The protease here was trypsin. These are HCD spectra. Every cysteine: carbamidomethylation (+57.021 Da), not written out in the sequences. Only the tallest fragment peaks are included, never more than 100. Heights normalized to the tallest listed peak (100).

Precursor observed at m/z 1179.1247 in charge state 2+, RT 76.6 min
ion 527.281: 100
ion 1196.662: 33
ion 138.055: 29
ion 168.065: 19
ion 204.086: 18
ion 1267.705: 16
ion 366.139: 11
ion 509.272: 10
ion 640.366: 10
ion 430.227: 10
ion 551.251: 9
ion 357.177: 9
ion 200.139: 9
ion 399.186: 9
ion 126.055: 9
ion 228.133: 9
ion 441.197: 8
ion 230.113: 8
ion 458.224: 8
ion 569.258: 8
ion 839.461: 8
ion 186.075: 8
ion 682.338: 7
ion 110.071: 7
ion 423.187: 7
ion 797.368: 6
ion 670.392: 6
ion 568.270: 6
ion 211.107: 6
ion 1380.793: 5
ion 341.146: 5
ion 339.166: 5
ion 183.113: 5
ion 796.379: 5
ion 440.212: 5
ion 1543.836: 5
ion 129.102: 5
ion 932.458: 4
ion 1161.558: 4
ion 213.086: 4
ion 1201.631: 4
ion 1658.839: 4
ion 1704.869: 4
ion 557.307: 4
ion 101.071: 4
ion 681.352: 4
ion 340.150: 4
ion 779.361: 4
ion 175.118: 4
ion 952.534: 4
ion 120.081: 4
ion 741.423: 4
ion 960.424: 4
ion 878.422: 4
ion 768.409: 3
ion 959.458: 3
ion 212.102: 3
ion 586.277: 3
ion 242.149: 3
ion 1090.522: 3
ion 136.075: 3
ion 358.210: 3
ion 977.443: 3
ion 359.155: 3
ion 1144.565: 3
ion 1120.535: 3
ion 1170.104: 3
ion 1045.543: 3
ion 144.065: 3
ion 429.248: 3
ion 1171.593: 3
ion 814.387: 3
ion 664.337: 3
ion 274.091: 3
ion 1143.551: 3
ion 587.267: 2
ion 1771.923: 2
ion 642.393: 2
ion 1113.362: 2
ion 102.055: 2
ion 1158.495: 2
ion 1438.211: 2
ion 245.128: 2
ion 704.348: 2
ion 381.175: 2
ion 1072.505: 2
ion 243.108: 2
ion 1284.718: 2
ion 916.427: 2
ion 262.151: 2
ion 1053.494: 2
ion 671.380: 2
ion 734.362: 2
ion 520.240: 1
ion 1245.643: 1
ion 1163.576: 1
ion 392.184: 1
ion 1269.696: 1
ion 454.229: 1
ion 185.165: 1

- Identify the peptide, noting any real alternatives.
  1) QVETQLDYLAPFLAQLPPGEK (firm, 99%)

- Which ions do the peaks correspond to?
  m/z 101.071: a1
m/z 102.055: immonium E
m/z 120.081: immonium F
m/z 129.102: y1-H2O
m/z 136.075: immonium Y
m/z 200.139: a2
m/z 211.107: b2-NH3
m/z 212.102: internal TQ-H2O
m/z 228.133: b2
m/z 230.113: internal TQ
m/z 242.149: internal QL
m/z 245.128: internal PF
m/z 339.166: b3-H2O
m/z 340.150: b3-NH3
m/z 341.146: internal ETQ-H2O
m/z 357.177: b3
m/z 358.210: internal PFL
m/z 359.155: internal ETQ
m/z 381.175: internal PPGE
m/z 429.248: internal LAPF
m/z 430.227: y4
m/z 440.212: b4-H2O
m/z 441.197: b4-NH3
m/z 458.224: b4
m/z 509.272: y5-H2O
m/z 520.240: internal QLDY
m/z 527.281: y5
m/z 557.307: internal PFLAQ
m/z 568.270: b5-H2O
m/z 569.258: b5-NH3
m/z 586.277: b5
m/z 640.366: y6
m/z 670.392: internal PFLAQL
m/z 681.352: b6-H2O
m/z 682.338: b6-NH3
m/z 796.379: b7-H2O
m/z 797.368: b7-NH3
m/z 814.387: b7
m/z 839.461: y8
m/z 952.534: y9
m/z 959.458: b8-H2O
m/z 960.424: b8-NH3
m/z 977.443: b8
m/z 1090.522: b9
m/z 1143.551: b10-H2O
m/z 1144.565: b10-NH3
m/z 1161.558: b10
m/z 1170.104: parent-H2O(2+)
m/z 1196.662: y11
m/z 1267.705: y12
m/z 1380.793: y13
m/z 1543.836: y14

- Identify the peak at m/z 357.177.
  m/z: 357.177 | Ion: b3 | Description: the first 3 residues (QVE), charge 1+

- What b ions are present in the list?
  b2, b3, b4, b5, b7, b8, b9 and b10.

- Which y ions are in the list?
  y4, y5, y6, y8, y9, y11, y12, y13 and y14.